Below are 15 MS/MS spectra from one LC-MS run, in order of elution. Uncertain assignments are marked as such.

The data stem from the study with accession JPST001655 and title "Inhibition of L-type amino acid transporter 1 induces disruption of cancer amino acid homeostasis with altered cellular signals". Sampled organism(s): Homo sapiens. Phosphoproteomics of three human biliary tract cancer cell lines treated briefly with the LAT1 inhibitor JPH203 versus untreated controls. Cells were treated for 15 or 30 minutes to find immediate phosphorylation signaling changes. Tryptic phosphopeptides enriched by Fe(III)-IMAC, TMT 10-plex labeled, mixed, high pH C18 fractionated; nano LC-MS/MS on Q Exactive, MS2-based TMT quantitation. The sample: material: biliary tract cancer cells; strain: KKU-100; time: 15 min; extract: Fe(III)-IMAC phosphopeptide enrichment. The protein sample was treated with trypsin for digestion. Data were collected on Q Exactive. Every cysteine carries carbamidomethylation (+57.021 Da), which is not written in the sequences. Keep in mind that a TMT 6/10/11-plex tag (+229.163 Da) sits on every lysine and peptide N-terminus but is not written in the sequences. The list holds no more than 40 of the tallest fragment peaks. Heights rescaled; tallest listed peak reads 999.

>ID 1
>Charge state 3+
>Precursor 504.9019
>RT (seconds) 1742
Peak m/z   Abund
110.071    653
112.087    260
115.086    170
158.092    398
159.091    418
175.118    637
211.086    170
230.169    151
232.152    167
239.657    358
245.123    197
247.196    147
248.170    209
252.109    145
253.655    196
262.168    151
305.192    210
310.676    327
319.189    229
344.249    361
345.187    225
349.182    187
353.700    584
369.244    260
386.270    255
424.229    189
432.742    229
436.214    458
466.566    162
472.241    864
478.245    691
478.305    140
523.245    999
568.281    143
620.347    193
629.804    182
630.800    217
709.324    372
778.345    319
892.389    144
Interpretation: RHNS[Phospho]WSSSSR
Certainty: confident
Chemical formula: C56[13C]4H95N21[15N]O22P
Precursor mass error: +0.3 ppm
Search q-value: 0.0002
Labelled peaks: {"175.118": "y1 +R", "349.182": "y3 +SS", "436.214": "y4 +S", "523.245": "y5 +S", "709.324": "y6 +W", "386.270": "b1 +R", "262.168": "b2^2 +H", "319.189": "b3^2 +N", "158.092": "y1-17", "245.123": "y2-17", "778.345": "y7-98", "892.389": "y8-98", "253.655": "b2-17^2", "620.347": "b3-17", "310.676": "b3-17^2", "353.700": "b4-98^2", "472.241": "precursor-98^3", "252.109": "int HN", "110.071": "immonium H", "112.087": "immonium R-17", "159.091": "immonium W", "230.169": "cleaved tag"}

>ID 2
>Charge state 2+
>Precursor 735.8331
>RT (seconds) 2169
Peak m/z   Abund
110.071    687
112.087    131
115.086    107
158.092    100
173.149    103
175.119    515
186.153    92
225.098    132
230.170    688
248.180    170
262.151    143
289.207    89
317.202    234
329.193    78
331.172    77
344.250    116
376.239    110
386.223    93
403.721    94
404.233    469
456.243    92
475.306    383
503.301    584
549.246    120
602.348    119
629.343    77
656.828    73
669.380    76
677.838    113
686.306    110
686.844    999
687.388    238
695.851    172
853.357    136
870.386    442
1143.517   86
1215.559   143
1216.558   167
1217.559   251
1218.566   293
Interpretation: SSVPSHSMS[Phospho]SR
Certainty: probable
Could also be: SSVPSHSMSS[Phospho]R [unlikely]; SSVPSHS[Phospho]MSSR [unlikely]
Localization is not certain.
Chemical formula: C53[13C]4H97N17[15N]O23PS
Precursor mass error: -1.4 ppm
Labelled peaks for the leading candidate: {"175.119": "y1 +R", "262.151": "y2 +S", "317.202": "b1 +S", "404.233": "b2 +S", "503.301": "b3 +V", "687.388": "b5 +PS", "456.243": "b7^2 +HS", "158.092": "y1-17", "331.172": "y3-98", "549.246": "y5-98", "686.306": "y6-98", "870.386": "y8-98", "386.223": "b2-18", "669.380": "b5-18", "403.721": "b6-18^2", "289.207": "a1", "376.239": "a2", "475.306": "a3", "686.844": "precursor-98^2", "225.098": "int SH", "110.071": "immonium H", "112.087": "immonium R-17", "230.170": "cleaved tag"}

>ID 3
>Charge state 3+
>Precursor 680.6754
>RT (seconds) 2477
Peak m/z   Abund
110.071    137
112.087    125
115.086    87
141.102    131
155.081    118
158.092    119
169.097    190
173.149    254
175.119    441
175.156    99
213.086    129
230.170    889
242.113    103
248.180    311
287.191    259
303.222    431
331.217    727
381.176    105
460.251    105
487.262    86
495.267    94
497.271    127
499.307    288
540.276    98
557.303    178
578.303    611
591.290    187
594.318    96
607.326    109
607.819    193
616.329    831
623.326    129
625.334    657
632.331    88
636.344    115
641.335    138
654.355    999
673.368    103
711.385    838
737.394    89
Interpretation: TPAPDPGSPRT[Phospho]PPPTSR
Certainty: probable
Could also be: TPAPDPGS[Phospho]PRTPPPTSR [unlikely]
Localization is not certain.
Chemical formula: C82[13C]4H140N24[15N]O30P
Precursor mass error: +0.2 ppm
Labelled peaks for the leading candidate: {"175.119": "y1 +R", "460.251": "y4 +PTS", "557.303": "y5 +P", "654.355": "y6 +P", "331.217": "b1 +T", "499.307": "b3 +PA", "711.385": "b5 +PD", "158.092": "y1-17", "540.276": "y5-17", "636.344": "y6-18", "737.394": "y7-98", "616.329": "y12-98^2", "594.318": "b10-18^2", "303.222": "a1", "141.102": "int PA-28", "155.081": "int PG", "169.097": "int PA", "213.086": "int PD", "242.113": "int PGS", "381.176": "int PAPD", "495.267": "int PGSPR", "112.087": "immonium R-17", "230.170": "cleaved tag"}

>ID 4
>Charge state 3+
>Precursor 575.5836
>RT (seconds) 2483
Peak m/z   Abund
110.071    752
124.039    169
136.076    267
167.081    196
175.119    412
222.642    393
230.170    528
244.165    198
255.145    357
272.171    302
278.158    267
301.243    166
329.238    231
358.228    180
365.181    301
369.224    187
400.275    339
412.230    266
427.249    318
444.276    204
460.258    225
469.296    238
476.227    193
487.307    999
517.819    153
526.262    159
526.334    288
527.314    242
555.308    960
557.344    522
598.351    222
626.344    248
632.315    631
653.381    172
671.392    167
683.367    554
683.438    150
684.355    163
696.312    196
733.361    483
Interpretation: GAS[Phospho]QAGM[Oxidation]TGYGM[Oxidation]PR
Certainty: confident
Chemical formula: C64[13C]4H111N19[15N]O26PS2
Precursor mass error: +1.6 ppm
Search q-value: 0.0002
Labelled peaks: {"175.119": "y1 +R", "272.171": "y2 +P", "476.227": "y4 +GM[Oxidation]", "696.312": "y6 +GY", "358.228": "b2 +GA", "255.145": "y2-17", "412.230": "y4-64", "632.315": "y6-64", "733.361": "y7-64", "427.249": "b3-98", "555.308": "b4-98", "626.344": "b5-98", "683.367": "b6-98", "136.076": "immonium Y", "230.170": "cleaved tag"}

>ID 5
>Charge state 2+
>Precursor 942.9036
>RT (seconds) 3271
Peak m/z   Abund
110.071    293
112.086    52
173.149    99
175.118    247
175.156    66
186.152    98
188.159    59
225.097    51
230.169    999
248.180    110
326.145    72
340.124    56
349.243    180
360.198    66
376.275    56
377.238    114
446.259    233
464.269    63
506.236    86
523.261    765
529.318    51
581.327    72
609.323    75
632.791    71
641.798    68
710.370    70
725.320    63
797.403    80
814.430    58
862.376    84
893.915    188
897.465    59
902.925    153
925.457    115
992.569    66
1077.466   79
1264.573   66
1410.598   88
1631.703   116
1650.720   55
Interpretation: FSYT[Phospho]SQHSDYGQR
Certainty: likely
Could also be: FS[Phospho]YTSQHSDYGQR [unlikely]
Localization is not certain.
Labelled peaks for the leading candidate: {"175.118": "y1 +R", "360.198": "y3 +GQ", "523.261": "y4 +Y", "725.320": "y6 +SD", "862.376": "y7 +H", "1077.466": "y9 +SQ", "377.238": "b1 +F", "464.269": "b2 +S", "506.236": "y4-17", "1410.598": "y12-98", "446.259": "b2-18", "609.323": "b3-18", "710.370": "b4-98", "797.403": "b5-98", "925.457": "b6-98", "1264.573": "b9-98", "632.791": "b9-98^2", "349.243": "a1", "893.915": "precursor-98^2", "225.097": "int HS", "340.124": "int HSD", "110.071": "immonium H", "112.086": "immonium R-17", "230.169": "cleaved tag"}

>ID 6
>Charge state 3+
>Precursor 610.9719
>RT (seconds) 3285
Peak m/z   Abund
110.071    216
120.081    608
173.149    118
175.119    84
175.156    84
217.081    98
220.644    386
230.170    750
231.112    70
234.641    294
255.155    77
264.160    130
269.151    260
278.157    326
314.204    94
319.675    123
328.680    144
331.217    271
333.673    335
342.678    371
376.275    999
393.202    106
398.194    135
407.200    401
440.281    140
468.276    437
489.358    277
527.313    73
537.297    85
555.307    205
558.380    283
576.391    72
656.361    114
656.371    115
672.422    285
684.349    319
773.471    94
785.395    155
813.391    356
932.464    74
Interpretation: THSEEFTNS[Phospho]LK
Certainty: probable
Could also be: THSEEFT[Phospho]NSLK [unlikely]
Localization is not certain.
Chemical formula: C71[13C]8H126N17[15N]2O28P
Precursor mass error: -1.5 ppm
Labelled peaks for the leading candidate: {"376.275": "y1 +K", "489.358": "y2 +L", "656.361": "y3 +S[Phospho]", "328.680": "y3^2", "331.217": "b1 +T", "468.276": "b2 +H", "234.641": "b2^2", "555.307": "b3 +S", "278.157": "b3^2", "684.349": "b4 +E", "342.678": "b4^2", "813.391": "b5 +E", "407.200": "b5^2", "558.380": "y3-98", "319.675": "y3-18^2", "672.422": "y4-98", "773.471": "y5-98", "537.297": "b3-18", "269.151": "b3-18^2", "333.673": "b4-18^2", "398.194": "b5-18^2", "440.281": "a2", "527.313": "a3", "785.395": "a5", "217.081": "int SE", "110.071": "immonium H", "120.081": "immonium F", "230.170": "cleaved tag"}

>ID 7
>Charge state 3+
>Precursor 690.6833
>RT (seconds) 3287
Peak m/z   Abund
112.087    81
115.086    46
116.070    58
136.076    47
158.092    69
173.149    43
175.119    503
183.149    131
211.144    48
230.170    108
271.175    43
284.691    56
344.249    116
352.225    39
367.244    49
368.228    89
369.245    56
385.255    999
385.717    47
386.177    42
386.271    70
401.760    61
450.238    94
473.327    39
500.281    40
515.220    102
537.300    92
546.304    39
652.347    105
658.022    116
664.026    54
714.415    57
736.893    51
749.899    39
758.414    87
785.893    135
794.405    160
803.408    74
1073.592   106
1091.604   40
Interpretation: RIS[Phospho]YVQDENRDPIR
Certainty: confident
Chemical formula: C82[13C]4H142N26[15N]O30P
Precursor mass error: +1.1 ppm
Labelled peaks: {"175.119": "y1 +R", "385.255": "y3 +PI", "500.281": "y4 +D", "385.717": "y6^2 +NR", "450.238": "y7^2 +E", "386.271": "b1 +R", "158.092": "y1-17", "271.175": "y2-17", "367.244": "y3-18", "368.228": "y3-17", "284.691": "b3-98^2", "1073.592": "b7-98", "537.300": "b7-98^2", "736.893": "b10-98^2", "794.405": "b11-98^2", "658.022": "precursor-98^3", "183.149": "int PI-28", "211.144": "int PI", "386.177": "int NRD", "515.220": "int DENR", "112.087": "immonium R-17", "136.076": "immonium Y", "230.170": "cleaved tag"}

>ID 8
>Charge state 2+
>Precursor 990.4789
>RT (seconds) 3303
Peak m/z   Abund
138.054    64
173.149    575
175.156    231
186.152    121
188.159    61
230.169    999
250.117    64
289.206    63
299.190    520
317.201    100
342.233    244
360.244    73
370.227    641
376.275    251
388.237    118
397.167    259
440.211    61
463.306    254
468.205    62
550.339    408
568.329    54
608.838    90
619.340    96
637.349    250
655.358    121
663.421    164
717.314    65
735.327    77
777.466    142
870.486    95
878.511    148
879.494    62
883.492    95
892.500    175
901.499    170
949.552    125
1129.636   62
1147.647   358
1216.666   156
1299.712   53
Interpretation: S[Phospho]APTS[Phospho]PTATNISSK
Certainty: probable
Could also be: S[Phospho]APTSPT[Phospho]ATNISSK [unlikely]
Localization is not certain.
Chemical formula: C72[13C]8H138N18[15N]2O33P2
Precursor mass error: +0.7 ppm
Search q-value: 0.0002
Labelled peaks for the leading candidate: {"376.275": "y1 +K", "463.306": "y2 +S", "550.339": "y3 +S", "663.421": "y4 +I", "777.466": "y5 +N", "878.511": "y6 +T", "949.552": "y7 +A", "1147.647": "y9 +PT", "397.167": "b1 +S[Phospho]", "468.205": "b2 +A", "1129.636": "y9-18", "1216.666": "y10-98", "608.838": "y10-98^2", "370.227": "b2-98", "568.329": "b4-98", "735.327": "b5-98", "440.211": "a2", "230.169": "cleaved tag"}

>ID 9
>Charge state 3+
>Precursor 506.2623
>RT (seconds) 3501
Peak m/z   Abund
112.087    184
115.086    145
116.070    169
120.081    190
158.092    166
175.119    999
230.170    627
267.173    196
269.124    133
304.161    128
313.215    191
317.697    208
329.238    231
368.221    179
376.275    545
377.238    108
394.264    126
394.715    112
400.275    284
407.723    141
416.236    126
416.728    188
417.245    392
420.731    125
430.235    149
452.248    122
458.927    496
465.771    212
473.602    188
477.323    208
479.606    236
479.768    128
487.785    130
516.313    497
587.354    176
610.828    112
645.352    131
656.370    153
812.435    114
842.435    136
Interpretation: FRETS[Phospho]AVLER
Certainty: probable
Chemical formula: C60[13C]4H107N17[15N]O22P
Precursor mass error: +0.1 ppm
Labelled peaks: {"175.119": "y1 +R", "304.161": "y2 +E", "417.245": "y3 +L", "516.313": "y4 +V", "587.354": "y5 +A", "377.238": "b1 +F", "267.173": "b2^2 +R", "158.092": "y1-17", "656.370": "y6-98", "645.352": "b3-17", "416.728": "b5-98^2", "452.248": "b6-98^2", "473.602": "precursor-98^3", "112.087": "immonium R-17", "120.081": "immonium F", "230.170": "cleaved tag"}

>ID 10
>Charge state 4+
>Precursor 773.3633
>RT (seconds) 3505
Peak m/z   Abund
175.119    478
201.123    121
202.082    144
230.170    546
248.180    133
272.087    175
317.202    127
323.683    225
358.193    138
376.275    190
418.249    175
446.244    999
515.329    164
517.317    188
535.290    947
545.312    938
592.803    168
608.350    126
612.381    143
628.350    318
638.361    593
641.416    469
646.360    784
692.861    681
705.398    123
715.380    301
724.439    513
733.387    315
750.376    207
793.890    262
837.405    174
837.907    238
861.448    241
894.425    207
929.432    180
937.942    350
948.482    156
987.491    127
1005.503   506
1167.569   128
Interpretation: SEVTSQSGLSNSSDSLDSSTRPPS[Phospho]VTR
Certainty: possible
Could also be: SEVTSQSGLSNSSDSLDSSTRPPSVT[Phospho]R [possible]
Localization is not certain.
Labelled peaks for the leading candidate: {"175.119": "y1 +R", "317.202": "b1 +S", "446.244": "b2 +E", "545.312": "b3 +V", "646.360": "b4 +T", "733.387": "b5 +S", "861.448": "b6 +Q", "948.482": "b7 +S", "1005.503": "b8 +G", "638.361": "y6-98", "535.290": "y10-98^2", "592.803": "y11-98^2", "692.861": "y13-98^2", "750.376": "y14-98^2", "793.890": "y15-98^2", "837.405": "y16-98^2", "894.425": "y17-98^2", "937.942": "y18-98^2", "628.350": "b4-18", "715.380": "b5-18", "987.491": "b8-18", "418.249": "a2", "517.317": "a3", "705.398": "a5", "201.123": "int VT", "202.082": "int SN", "230.170": "cleaved tag", "837.907": "y16-98^2 M+1"}

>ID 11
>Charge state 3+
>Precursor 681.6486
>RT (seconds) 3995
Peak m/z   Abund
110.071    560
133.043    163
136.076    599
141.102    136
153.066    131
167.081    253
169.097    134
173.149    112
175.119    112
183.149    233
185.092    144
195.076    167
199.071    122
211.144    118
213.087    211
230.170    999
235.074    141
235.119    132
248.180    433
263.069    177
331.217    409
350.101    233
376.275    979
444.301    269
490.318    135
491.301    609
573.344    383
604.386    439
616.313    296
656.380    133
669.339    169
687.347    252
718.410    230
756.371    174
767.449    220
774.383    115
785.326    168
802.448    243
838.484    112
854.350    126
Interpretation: TSS[Phospho]EASM[Oxidation]DAAYLDK
Certainty: likely
Could also be: TS[Phospho]SEASM[Oxidation]DAAYLDK [unlikely]
Localization is not certain.
Labelled peaks for the leading candidate: {"376.275": "y1 +K", "491.301": "y2 +D", "604.386": "y3 +L", "767.449": "y4 +Y", "838.484": "y5 +A", "331.217": "b1 +T", "785.326": "b5", "616.313": "b4-98", "687.347": "b5-98", "774.383": "b6-98", "854.350": "b6-18", "235.074": "int SM[Oxidation]", "263.069": "int M[Oxidation]D", "350.101": "int SM[Oxidation]D", "136.076": "immonium Y", "230.170": "cleaved tag"}

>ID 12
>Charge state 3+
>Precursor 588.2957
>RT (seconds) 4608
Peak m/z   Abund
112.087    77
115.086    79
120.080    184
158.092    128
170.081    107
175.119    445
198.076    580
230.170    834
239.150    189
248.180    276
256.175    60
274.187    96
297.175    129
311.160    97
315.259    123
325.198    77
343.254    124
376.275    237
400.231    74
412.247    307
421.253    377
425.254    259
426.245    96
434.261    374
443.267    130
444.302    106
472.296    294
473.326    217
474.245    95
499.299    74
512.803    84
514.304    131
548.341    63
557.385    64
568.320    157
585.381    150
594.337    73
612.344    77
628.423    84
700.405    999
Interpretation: LELDVRS[Phospho]VTS[Phospho]VR
Certainty: likely
Could also be: LELDVRS[Phospho]VT[Phospho]SVR [unlikely]; LELDVRSVT[Phospho]S[Phospho]VR [unlikely]
Localization is not certain.
Labelled peaks for the leading candidate: {"175.119": "y1 +R", "274.187": "y2 +V", "343.254": "b1 +L", "472.296": "b2 +E", "585.381": "b3 +L", "700.405": "b4 +D", "158.092": "y1-17", "256.175": "y2-18", "512.803": "b7-98^2", "315.259": "a1", "444.302": "a2", "557.385": "a3", "112.087": "immonium R-17", "230.170": "cleaved tag"}

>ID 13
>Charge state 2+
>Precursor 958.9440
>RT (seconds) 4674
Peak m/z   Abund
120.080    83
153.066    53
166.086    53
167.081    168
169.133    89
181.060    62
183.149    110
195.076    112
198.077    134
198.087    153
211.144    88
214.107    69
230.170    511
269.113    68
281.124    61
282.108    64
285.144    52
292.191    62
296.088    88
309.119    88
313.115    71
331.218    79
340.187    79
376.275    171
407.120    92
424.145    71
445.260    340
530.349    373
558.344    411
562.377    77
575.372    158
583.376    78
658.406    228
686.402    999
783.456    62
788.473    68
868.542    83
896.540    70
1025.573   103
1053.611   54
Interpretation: TNLQPLES[Phospho]TQSQDF
Certainty: possible
Could also be: TNLQPLESTQS[Phospho]QDF [unlikely]; TNLQPLEST[Phospho]QSQDF [unlikely]
Localization is not certain.
Labelled peaks for the leading candidate: {"166.086": "y1 +F", "331.218": "b1 +T", "445.260": "b2 +N", "558.344": "b3 +L", "686.402": "b4 +Q", "783.456": "b5 +P", "896.540": "b6 +L", "1025.573": "b7 +E", "530.349": "a3", "658.406": "a4", "868.542": "a6", "183.149": "int PL-28", "211.144": "int PL", "340.187": "int PLE", "120.080": "immonium F", "230.170": "cleaved tag"}

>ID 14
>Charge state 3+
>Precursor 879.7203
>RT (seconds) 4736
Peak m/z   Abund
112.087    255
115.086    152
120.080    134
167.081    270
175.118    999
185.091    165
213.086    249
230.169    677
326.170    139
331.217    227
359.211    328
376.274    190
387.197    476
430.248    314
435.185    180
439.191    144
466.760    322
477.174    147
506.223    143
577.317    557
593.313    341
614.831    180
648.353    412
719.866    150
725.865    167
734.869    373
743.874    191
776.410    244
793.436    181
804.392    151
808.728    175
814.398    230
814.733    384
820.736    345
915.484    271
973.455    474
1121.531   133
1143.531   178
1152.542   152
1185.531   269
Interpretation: EAFAQRPSS[Phospho]APDLMCLS[Phospho]PDR
Certainty: likely
Could also be: EAFAQRPS[Phospho]SAPDLMCLS[Phospho]PDR [unlikely]
Localization is not certain.
Labelled peaks for the leading candidate: {"175.118": "y1 +R", "387.197": "y3 +PD", "359.211": "b1 +E", "430.248": "b2 +A", "577.317": "b3 +F", "648.353": "b4 +A", "776.410": "b5 +Q", "466.760": "b6^2 +R", "973.455": "y8-98", "1185.531": "y10-98", "915.484": "b6-17", "593.313": "b9-98^2", "734.869": "b12-98^2", "331.217": "a1", "167.081": "int PS-18", "185.091": "int PS", "213.086": "int PD", "326.170": "int PDL", "112.087": "immonium R-17", "120.080": "immonium F", "230.169": "cleaved tag"}

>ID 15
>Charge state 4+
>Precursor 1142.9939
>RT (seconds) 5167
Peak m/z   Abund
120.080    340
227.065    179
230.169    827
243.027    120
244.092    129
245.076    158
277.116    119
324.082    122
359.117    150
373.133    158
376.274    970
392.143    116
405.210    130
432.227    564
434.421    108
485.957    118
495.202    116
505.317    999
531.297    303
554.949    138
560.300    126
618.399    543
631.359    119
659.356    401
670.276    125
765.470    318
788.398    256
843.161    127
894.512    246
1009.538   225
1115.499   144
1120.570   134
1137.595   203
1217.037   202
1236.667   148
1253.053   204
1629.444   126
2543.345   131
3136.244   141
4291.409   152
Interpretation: SDVQEES[Phospho]EGS[Phospho]DTDDNKDSAAFEDNEVQDEFLEK
Certainty: unlikely
Could also be: SDVQEES[Phospho]EGSDTDDNKDS[Phospho]AAFEDNEVQDEFLEK [unlikely]; SDVQEES[Phospho]EGSDT[Phospho]DDNKDSAAFEDNEVQDEFLEK [unlikely]; SDVQEESEGS[Phospho]DTDDNKDS[Phospho]AAFEDNEVQDEFLEK [unlikely]
Localization is not certain.
Labelled peaks for the leading candidate: {"376.274": "y1 +K", "505.317": "y2 +E", "618.399": "y3 +L", "765.470": "y4 +F", "894.512": "y5 +E", "1009.538": "y6 +D", "1137.595": "y7 +Q", "1236.667": "y8 +V", "432.227": "b2 +SD", "531.297": "b3 +V", "659.356": "b4 +Q", "788.398": "b5 +E", "1120.570": "y7-17", "560.300": "y7-18^2", "1115.499": "b8-98", "631.359": "a4", "227.065": "int ED-18", "244.092": "int NE", "245.076": "int ED", "277.116": "int FE", "359.117": "int EDN", "373.133": "int QDE", "392.143": "int FED", "120.080": "immonium F", "230.169": "cleaved tag"}